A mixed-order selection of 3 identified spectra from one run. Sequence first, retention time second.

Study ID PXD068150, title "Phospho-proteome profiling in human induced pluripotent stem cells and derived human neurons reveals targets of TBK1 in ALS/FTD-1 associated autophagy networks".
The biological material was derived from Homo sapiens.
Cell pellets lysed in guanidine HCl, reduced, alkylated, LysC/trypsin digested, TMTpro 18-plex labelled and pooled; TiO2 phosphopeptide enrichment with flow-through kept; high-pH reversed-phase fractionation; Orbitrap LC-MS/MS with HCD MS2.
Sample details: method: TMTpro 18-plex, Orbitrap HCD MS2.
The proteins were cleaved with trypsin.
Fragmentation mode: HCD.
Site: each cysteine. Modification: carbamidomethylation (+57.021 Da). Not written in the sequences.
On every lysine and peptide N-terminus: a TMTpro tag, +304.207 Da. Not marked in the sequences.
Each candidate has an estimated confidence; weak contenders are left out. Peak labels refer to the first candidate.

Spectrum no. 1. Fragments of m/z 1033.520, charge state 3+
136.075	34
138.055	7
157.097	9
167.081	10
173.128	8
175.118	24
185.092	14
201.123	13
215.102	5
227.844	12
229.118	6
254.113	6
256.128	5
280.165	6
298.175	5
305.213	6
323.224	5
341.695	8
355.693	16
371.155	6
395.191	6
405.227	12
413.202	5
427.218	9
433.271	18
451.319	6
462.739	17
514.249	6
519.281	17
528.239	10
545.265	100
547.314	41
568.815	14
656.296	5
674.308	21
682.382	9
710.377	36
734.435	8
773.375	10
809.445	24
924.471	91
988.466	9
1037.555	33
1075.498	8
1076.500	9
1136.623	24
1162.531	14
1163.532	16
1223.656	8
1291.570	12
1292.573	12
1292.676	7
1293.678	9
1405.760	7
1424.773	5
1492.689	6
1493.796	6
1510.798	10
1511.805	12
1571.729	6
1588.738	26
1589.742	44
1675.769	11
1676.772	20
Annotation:
136.075 → Y immonium
157.097 → SP-CO internal
167.081 → SP-H2O internal
173.128 → SL-CO internal
175.118 → y_1
185.092 → SP internal
201.123 → SL internal
215.102 → VD internal
229.118 → DL internal
256.128 → PGT internal
280.165 → LSP-H2O internal
298.175 → LSP internal
305.213 → intact tag
371.155 → PGTD internal
427.218 → PSLE internal
433.271 → b_1
514.249 → PSLES internal
528.239 → y_5-NH3
545.265 → y_5
547.314 → b_2
656.296 → y_6-H2O
674.308 → y_6
682.382 → a_3
710.377 → b_3
773.375 → y_7
809.445 → b_4
924.471 → b_5
988.466 → y_9
1037.555 → b_6
1075.498 → y_10
1076.500 → y_10 iso1
1136.623 → b_7
1162.531 → y_11
1163.532 → y_11 iso1
1223.656 → b_8
1291.570 → y_12
1292.573 → y_12 iso1
1292.676 → b_9-H2O
1293.678 → b_9-H2O iso1
1405.760 → b_10-H2O
1510.798 → b_11
1511.805 → b_11 iso1
1588.738 → y_15
1589.742 → y_15 iso1
1675.769 → y_16
1676.772 → y_16 iso1
Sequences that fit:
1) QNYVDLVSSLSPSLESSSQVEPGTDR (prob. 99%)
Retention time: 191.5 min

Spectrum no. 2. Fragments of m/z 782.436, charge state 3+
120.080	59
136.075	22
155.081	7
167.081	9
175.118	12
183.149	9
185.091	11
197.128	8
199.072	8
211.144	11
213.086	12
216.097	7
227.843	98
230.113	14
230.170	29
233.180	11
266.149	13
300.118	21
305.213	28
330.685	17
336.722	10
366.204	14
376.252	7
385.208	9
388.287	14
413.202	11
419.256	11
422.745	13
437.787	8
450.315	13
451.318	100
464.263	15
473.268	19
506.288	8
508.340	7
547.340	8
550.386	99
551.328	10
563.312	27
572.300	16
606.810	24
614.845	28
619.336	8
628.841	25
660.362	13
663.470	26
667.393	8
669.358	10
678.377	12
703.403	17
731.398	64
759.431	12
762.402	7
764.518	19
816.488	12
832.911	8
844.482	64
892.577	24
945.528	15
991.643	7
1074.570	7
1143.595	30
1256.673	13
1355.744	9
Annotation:
155.081 → GP internal
230.113 → QT internal
305.213 → intact tag
419.256 → b_1
437.787 → y_5-H2O^2
451.318 → y_1
506.288 → b_2
550.386 → y_2
563.312 → b_3
660.362 → b_4
663.470 → y_3
703.403 → a_5
731.398 → b_5
764.518 → y_4
816.488 → a_6
844.482 → b_6
892.577 → y_5
945.528 → b_7
991.643 → y_6
1074.570 → b_8
1143.595 → b_9-H3PO4
1256.673 → b_10-H3PO4
1355.744 → b_11-H3PO4
Sequences that fit:
1) NSGPALTES(ph)LVQTLVK (prob. 99%)
Retention time: 209.2 min

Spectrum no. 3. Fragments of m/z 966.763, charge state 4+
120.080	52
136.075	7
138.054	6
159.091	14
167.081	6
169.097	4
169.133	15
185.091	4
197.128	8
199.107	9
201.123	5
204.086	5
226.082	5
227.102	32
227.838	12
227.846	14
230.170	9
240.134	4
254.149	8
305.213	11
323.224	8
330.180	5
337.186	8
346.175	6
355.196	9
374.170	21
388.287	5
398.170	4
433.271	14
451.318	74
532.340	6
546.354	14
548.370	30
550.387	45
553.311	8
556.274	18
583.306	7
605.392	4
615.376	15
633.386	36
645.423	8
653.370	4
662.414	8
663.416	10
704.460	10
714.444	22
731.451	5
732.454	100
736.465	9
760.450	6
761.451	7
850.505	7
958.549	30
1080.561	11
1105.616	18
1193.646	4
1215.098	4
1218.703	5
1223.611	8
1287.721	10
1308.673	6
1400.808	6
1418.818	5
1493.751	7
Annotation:
120.080 → F immonium
159.091 → W immonium
169.133 → VP-CO internal
197.128 → VP internal
199.107 → PE-CO internal
201.123 → LS internal
227.102 → PE internal
254.149 → PVG internal
305.213 → intact tag
355.196 → PVGT internal
374.170 → PEF internal
433.271 → b_1
451.318 → y_1
546.354 → b_2
550.387 → y_2
583.306 → PVGTVE internal
605.392 → a_3
615.376 → b_3-H2O
633.386 → b_3
704.460 → a_4
714.444 → b_4-H2O
732.454 → b_4
736.465 → y_3
850.505 → y_4
958.549 → b_6
1080.561 → y_6
1105.616 → b_7
1193.646 → y_7
1215.098 → y_19-NH3^2
1218.703 → b_8
1223.611 → y_19^2
1287.721 → b_9-H2O
1308.673 → y_8
1400.808 → b_10-H2O
1418.818 → b_10
1493.751 → y_10
Sequences that fit:
1) QLSVPEFISLPVGTVENQQGQDIDDNWVK (prob. 99%)
Retention time: 216.8 min